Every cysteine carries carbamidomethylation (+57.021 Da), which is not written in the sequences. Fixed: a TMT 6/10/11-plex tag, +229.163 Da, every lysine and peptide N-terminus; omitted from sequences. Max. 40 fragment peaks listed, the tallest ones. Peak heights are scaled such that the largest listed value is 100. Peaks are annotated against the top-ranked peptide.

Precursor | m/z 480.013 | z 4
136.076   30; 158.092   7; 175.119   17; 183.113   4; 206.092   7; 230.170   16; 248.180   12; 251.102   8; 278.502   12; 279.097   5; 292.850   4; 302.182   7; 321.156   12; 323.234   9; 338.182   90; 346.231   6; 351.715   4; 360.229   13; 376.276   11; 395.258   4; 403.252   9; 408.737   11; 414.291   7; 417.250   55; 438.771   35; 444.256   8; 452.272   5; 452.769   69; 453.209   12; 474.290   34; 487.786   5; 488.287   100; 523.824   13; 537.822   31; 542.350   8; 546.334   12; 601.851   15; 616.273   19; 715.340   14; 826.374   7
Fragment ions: y1 at 175.119 | y2 at 338.182 | y3 at 453.209 | y4 at 616.273 | y5 at 715.340 | b4(2+) at 360.229 | b5(2+) at 417.250 | b5(3+) at 278.502 | b6(2+) at 452.769 | b6(3+) at 302.182 | b7(2+) at 488.287 | b8(2+) at 537.822 | b9(2+) at 601.851 | y1-17 at 158.092 | y2-17 at 321.156 | y6-17 at 826.374 | b4-17(2+) at 351.715 | b5-17(2+) at 408.737 | b6-17(2+) at 444.256 | internal-YD-28 at 251.102 | internal-YD at 279.097 | Imm-Y at 136.076 | tag ion at 230.170
Likeliest peptide: RVPHNAAVQVYDYR
How sure: very strong, 99%
Mods: only the fixed ones
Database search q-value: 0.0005
Organism: Homo sapiens
Observed mass: 1916.023 Da

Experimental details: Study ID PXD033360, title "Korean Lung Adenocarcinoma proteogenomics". The sample was sourced from Homo sapiens. Conditions of this sample: material: lung tissue; clinical group: never-smoker lung adenocarcinoma without EGFR or ALK alteration; extract: tryptic peptides, high-pH reversed-phase fraction, global proteome; fraction: 13. The digest was prepared with trypsin. MS2 spectra: HCD, acquired on Q Exactive.